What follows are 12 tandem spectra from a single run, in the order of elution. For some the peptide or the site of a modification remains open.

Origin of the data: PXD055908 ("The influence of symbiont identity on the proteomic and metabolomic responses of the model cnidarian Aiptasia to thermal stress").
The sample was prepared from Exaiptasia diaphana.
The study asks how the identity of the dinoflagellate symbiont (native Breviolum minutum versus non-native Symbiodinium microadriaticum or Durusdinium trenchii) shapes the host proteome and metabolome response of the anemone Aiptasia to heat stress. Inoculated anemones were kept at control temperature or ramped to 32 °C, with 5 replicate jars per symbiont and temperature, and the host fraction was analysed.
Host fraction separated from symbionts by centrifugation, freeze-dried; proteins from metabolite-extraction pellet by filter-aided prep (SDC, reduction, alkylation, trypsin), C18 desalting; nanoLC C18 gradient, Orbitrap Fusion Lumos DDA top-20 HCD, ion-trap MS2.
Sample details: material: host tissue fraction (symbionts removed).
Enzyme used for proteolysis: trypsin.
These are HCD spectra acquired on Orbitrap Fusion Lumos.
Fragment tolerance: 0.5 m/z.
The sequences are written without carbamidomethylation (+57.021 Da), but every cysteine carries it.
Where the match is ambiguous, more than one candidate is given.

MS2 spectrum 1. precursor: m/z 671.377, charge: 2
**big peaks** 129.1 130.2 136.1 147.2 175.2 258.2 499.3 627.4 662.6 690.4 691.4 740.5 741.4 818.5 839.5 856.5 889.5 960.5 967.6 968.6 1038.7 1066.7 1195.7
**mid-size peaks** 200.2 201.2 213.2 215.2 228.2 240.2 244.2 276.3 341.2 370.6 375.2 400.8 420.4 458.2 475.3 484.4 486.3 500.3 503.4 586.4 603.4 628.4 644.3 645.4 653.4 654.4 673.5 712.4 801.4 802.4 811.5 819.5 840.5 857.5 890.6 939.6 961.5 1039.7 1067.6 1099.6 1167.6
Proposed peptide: RINDQLVQVEK
Posterior probability: 98%
Other contenders: -
Modifications: none | Calculated monoisotopic mass: 1340.7412 Da | From protein: Glutamate carboxypeptidase 2 (A0A913XF47) | Protein positions: 666-676
Peaks accounted for:
ion	m/z
y1	147.2
y2	276.3
y3	375.2
y4	503.4
b4	499.3
b5	627.4
b6	740.5
b7	839.5
b7^2	420.4
b8	967.6
b8^2	484.4
b9	1066.7
b10	1195.7
y2-18	258.2
y4-17	486.3
y10-18	1167.6
a1	129.1
a7	811.5
a8	939.6
p-18^2	662.6
b5 M+1	628.4
b6 M+1	741.4
b7 M+1	840.5
b8 M+1	968.6
b9 M+1	1067.6

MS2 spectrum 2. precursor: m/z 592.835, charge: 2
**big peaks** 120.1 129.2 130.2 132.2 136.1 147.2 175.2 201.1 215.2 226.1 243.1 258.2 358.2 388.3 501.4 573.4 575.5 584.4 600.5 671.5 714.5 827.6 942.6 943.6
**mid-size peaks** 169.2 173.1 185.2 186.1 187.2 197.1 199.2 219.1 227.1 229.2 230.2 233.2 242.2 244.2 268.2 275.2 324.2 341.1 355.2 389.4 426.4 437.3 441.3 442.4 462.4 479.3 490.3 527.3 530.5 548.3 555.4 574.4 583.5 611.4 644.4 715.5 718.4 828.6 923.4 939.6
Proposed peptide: NQDLNVLLQK
Posterior probability: 99%
Other contenders: -
Modifications: none | Calculated monoisotopic mass: 1183.6561 Da | From protein: Neurexin-4 (A0A913WRN9) | Protein positions: 480-489
Peaks accounted for:
ion	m/z
y1	147.2
y2	275.2
y3	388.3
y4	501.4
y5	600.5
y6	714.5
y7	827.6
y8	942.6
b2	243.1
b3	358.2
y1-18	129.2
y5-17	583.5
b2-17	226.1
b3-17	341.1
a2	215.2
y6 M+1	715.5
y7 M+1	828.6
y8 M+1	943.6

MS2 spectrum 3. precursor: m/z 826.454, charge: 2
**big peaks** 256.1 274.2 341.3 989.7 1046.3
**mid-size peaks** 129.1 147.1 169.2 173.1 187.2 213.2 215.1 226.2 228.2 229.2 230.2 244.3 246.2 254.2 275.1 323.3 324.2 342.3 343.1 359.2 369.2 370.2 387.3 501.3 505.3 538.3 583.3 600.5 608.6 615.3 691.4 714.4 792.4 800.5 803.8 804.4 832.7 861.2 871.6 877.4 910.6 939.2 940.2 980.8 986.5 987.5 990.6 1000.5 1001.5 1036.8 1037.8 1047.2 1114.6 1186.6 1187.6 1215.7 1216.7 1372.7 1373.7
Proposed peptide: [Gln->pyro-Glu]-QIVITQDASLPEAKR
Posterior probability: 90%
Other contenders: -
Modifications: cyclisation to pyroglutamate on the N-terminus | Calculated monoisotopic mass: 1650.8941 Da
Peaks accounted for:
ion	m/z
y5	600.5
y7	800.5
y8	871.6
y9	986.5
y10	1114.6
y11	1215.7
y11^2	608.6
y13^2	714.4
b3	324.2
b5	538.3
y5-17	583.3
y9 M+1	987.5
y11 M+1	1216.7

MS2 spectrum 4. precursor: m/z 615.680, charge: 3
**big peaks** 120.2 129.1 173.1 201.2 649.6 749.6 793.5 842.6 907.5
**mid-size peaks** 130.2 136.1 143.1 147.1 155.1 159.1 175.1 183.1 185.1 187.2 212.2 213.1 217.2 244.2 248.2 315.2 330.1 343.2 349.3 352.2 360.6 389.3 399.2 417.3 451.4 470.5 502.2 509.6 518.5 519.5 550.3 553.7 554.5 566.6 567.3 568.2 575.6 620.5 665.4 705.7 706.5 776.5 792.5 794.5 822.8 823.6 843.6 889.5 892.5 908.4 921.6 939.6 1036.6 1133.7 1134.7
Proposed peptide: ADPNWKPPPPAVLTLTK
Posterior probability: 95%
Other contenders: -
Modifications: none | Calculated monoisotopic mass: 1844.0196 Da | From protein: Protein disulfide-isomerase (A0A913XLJ2) | Protein positions: 171-187
Peaks accounted for:
ion	m/z
y1	147.1
y2	248.2
y8	842.6
y9	939.6
y9^2	470.5
y10	1036.6
y11	1133.7
b2	187.2
b9^2	502.2
y1-18	129.1
y3-18	343.2
b7-17	792.5
y11^2 or b5-17	567.3
Imm-W	159.1
y11 M+1	1134.7

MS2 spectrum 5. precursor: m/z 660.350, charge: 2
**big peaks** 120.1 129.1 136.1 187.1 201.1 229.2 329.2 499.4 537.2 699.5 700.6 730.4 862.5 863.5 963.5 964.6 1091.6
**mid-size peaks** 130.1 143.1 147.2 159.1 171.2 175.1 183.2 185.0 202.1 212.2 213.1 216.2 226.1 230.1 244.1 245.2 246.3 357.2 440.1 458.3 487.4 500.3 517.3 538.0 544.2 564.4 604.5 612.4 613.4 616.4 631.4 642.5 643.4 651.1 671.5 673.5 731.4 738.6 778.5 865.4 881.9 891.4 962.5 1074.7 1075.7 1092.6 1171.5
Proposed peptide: DIQTYSLGIGPR
Posterior probability: 99%
Other contenders: -
Modifications: none | Calculated monoisotopic mass: 1318.6881 Da | From protein: Uncharacterized protein (A0A913YK56) | Protein positions: 5336-5347
Peaks accounted for:
ion	m/z
y1	175.1
y5	499.4
y6	612.4
y7	699.5
y8	862.5
y9	963.5
y10	1091.6
b2	229.2
b3	357.2
b4	458.3
a2	201.1
y3 or a3	329.2
Imm-Y	136.1
y5 M+1	500.3
y7 M+1	700.6
y8 M+1	863.5
y9 M+1	964.6
y10 M+1	1092.6

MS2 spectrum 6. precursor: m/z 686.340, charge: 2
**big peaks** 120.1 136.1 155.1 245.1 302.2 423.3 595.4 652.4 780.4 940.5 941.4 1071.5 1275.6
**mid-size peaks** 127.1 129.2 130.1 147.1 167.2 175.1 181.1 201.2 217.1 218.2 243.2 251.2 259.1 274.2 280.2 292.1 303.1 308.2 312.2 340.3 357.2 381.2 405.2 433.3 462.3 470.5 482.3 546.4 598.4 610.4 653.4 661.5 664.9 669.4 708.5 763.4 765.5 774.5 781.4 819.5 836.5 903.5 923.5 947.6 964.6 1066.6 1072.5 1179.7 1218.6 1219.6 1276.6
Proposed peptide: DEYQQILTYAK
Posterior probability: 99%
Other contenders: -
Modifications: none | Calculated monoisotopic mass: 1370.6718 Da | From protein: beta-N-acetylhexosaminidase (A0A913Y0Z2) | Protein positions: 437-447
Peaks accounted for:
ion	m/z
y1	147.1
y2	218.2
y3	381.2
y4	482.3
y5	595.4
y6	708.5
y7	836.5
y8	964.6
b2	245.1
y1-18	129.2
y2-17	201.2
y7-17	819.5
a2	217.1
Imm-Y	136.1

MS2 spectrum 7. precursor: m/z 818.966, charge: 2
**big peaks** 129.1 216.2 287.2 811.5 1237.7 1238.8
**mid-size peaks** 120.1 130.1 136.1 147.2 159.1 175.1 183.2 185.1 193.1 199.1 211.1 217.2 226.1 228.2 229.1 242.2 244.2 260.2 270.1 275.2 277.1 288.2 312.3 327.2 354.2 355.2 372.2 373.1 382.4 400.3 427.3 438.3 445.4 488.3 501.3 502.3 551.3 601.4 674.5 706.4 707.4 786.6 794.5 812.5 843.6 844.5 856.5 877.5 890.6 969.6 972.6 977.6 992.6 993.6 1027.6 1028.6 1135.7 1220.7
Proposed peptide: SQALPITDPILNLNK
Posterior probability: 98%
Other contenders: -
Modifications: none | Calculated monoisotopic mass: 1635.9196 Da | From protein: Peptidase metallopeptidase domain-containing protein (A0A913WP46) | Protein positions: 387-401
Peaks accounted for:
ion	m/z
y1	147.2
y4	488.3
y5	601.4
y7	811.5
y9	1027.6
y11	1237.7
b2	216.2
b3	287.2
b4	400.3
y1-18	129.1
y2-17	244.2
y7-17	794.5
y11-17	1220.7
b2-17	199.1
b3-17	270.1
a4	372.2
y7 M+1	812.5
y9 M+1	1028.6
y11 M+1	1238.8

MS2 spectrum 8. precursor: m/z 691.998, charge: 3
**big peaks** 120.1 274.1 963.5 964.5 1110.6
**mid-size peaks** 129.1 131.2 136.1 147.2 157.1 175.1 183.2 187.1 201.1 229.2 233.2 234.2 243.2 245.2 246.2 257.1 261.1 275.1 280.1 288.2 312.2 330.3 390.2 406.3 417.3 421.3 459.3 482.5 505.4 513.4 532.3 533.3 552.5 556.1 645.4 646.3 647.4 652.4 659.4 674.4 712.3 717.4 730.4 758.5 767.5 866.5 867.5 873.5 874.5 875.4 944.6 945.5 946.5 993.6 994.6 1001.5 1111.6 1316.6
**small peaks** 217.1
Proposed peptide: DKGLVDEDEEADILDEIR
Posterior probability: 90%
Other contenders: -
Modifications: none | Calculated monoisotopic mass: 2072.9750 Da | From protein: Uncharacterized protein (A0A913XZA3) | Protein positions: 1146-1163
Peaks accounted for:
ion	m/z
y1	175.1
y2	288.2
y3	417.3
y4	532.3
y5	645.4
y6	758.5
y7	873.5
y8	944.6
b5	513.4
b5^2	257.1
b9	1001.5
b12	1316.6
y1-18	157.1
y4 M+1	533.3
y5 M+1	646.3
y7 M+1	874.5
y8 M+1	945.5

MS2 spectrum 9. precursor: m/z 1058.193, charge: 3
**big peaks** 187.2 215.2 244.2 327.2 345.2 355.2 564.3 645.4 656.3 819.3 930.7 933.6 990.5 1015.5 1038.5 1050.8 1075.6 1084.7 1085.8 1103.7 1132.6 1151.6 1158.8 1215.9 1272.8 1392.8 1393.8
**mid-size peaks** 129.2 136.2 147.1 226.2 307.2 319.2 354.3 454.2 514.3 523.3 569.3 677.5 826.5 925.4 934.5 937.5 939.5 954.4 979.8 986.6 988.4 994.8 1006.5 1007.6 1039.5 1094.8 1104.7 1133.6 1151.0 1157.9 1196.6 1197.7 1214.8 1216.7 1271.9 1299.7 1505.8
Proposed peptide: ENTITGFKDPSICTSHAVIDLIDCIQPK
Posterior probability: 90%
Other contenders: -
Modifications: only the fixed ones | Calculated monoisotopic mass: 3171.5580 Da | From protein: Calponin-homology (CH) domain-containing protein (A0A913YPS9) | Protein positions: 311-338
Peaks accounted for:
ion	m/z
y1	147.1
y5	645.4
y8	986.6
y10	1214.8
y27^3	1015.5
b3	345.2
b9	1006.5
b10	1103.7
b15^2	826.5
b17^2	930.7
b21^2	1151.0
y1-18	129.2
y3-18	354.3
y10-17	1197.7
b3-18	327.2
b9-18	988.4
b2-18 or y2-18	226.2
y2 or b2	244.2
y10-18 or y21-18^2	1196.6
b10 M+1	1104.7

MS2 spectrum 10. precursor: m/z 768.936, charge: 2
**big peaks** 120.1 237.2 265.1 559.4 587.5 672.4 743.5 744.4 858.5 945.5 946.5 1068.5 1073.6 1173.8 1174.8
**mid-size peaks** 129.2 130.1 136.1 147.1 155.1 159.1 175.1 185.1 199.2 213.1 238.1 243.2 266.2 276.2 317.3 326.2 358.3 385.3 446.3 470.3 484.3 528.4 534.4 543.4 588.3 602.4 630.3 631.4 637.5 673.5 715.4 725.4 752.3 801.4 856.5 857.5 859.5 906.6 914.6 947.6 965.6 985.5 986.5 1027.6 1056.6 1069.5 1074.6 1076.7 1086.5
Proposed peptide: TYVPGLTDFVALIK
Posterior probability: 75%
Other contenders: -
Peaks accounted for:
ion	m/z
y1	147.1
y5	543.4
y8	906.6
y10	1076.7
y11	1173.8
y11^2	587.5
b2	265.1
y1-18	129.2
y2-17	243.2
y6-18	672.4
a2	237.2
Imm-F	120.1
Imm-Y	136.1
y6-18 M+1	673.5
y11 M+1	1174.8

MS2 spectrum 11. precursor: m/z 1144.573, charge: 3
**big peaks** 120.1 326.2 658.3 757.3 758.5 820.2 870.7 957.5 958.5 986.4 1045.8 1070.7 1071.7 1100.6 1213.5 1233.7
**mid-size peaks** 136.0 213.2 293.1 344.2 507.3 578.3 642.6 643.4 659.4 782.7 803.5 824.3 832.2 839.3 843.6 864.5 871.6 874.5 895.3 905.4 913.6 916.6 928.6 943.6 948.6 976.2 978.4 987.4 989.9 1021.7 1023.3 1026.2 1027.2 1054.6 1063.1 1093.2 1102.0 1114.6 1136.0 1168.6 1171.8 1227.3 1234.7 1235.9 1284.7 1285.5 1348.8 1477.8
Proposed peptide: ETLYELDVQHVKPECIEDYISLVGESLPR
Posterior probability: 90%
Other contenders: -
Modifications: only the fixed ones | Calculated monoisotopic mass: 3430.6966 Da | From protein: NIPSNAP domain-containing protein (A0A913XXR2) | Protein positions: 66-94
Peaks accounted for:
ion	m/z
y6	658.3
y7	757.3
y8	870.7
y9	957.5
y10	1070.7
y11	1233.7
y12	1348.8
y13	1477.8
y22^2	1284.7
y23^3	895.3
y25^3	976.2
b3	344.2
b4	507.3
b7	864.5
b16^2	978.4
b2-18	213.2
b3-18	326.2
Imm-Y	136.0
y7 M+1	758.5
y8 M+1	871.6
y9 M+1	958.5
y11 M+1	1234.7

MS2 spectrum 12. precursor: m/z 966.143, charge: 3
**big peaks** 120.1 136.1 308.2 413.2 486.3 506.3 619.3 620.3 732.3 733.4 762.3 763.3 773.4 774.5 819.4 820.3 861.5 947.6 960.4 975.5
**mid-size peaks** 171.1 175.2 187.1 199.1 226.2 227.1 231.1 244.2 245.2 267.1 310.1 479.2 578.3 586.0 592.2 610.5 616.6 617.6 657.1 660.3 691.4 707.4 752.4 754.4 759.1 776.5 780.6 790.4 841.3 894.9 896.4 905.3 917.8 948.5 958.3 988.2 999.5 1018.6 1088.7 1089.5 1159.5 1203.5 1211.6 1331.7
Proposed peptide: VVTDYLSLM[Oxidation]QLASQGADLNELICNGR
Posterior probability: 99%
Other contenders: -
Modifications: oxidation on M9 | Calculated monoisotopic mass: 2895.4106 Da
Peaks accounted for:
ion	m/z
y1	175.2
y4	506.3
y5	619.3
y5^2	310.1
y6	732.3
y7	861.5
y8	975.5
y9	1088.7
y10	1203.5
y12	1331.7
b2	199.1
b5	578.3
b6	691.4
b17^2	905.3
b19^2	1018.6
a2	171.1
p-18^3	960.4
Imm-Y	136.1